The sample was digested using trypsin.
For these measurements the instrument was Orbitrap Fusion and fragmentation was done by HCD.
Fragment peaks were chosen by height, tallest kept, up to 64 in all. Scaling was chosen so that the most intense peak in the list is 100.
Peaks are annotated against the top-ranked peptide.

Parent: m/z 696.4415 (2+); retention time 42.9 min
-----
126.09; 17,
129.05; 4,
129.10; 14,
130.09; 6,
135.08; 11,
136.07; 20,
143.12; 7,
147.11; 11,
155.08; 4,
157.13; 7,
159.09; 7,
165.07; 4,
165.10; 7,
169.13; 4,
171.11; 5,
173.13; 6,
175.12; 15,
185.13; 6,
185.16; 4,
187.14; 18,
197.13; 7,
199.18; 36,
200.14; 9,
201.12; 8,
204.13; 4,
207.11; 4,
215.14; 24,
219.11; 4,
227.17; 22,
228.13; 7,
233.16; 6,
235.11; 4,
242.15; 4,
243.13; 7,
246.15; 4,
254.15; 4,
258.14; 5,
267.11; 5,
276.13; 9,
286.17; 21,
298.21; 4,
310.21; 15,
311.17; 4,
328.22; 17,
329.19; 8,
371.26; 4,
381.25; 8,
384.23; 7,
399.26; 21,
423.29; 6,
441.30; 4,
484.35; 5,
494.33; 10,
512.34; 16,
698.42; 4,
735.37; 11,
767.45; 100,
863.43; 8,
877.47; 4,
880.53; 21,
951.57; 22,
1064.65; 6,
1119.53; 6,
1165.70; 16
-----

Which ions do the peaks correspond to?
175.12	y1
329.19	y3
767.45	y7
384.23	y7 2+
880.53	y8
951.57	y9
1064.65	y10
1165.70	y11
227.17	b2
328.22	b3
441.30	b4
512.34	b5
310.21	b3-H2O
423.29	b4-H2O
494.33	b5-H2O
199.18	a2
484.35	a5
155.08	internal PG
157.13	internal LA-CO
169.13	internal PV-CO
185.13	internal LA
187.14	internal IT-CO
197.13	internal PV
215.14	internal IT
286.17	internal TLA
298.21	internal LAI
311.17	internal PVN
381.25	internal AIPV
399.26	internal ITLA

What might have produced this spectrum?
* LITLAIPVNKPGR (prob. 0.99)

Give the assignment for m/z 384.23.
m/z 384.23 is y7 2+: the last 7 residues (PVNKPGR), charge 2+.

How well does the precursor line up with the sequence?
The theoretical m/z is 696.4403, which gives an error of +1.7 ppm.

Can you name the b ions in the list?
b2, b3, b4 and b5.

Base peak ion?
You are looking at y7 at m/z 767.45, which corresponds to the last 7 residues (PVNKPGR), charge 1+.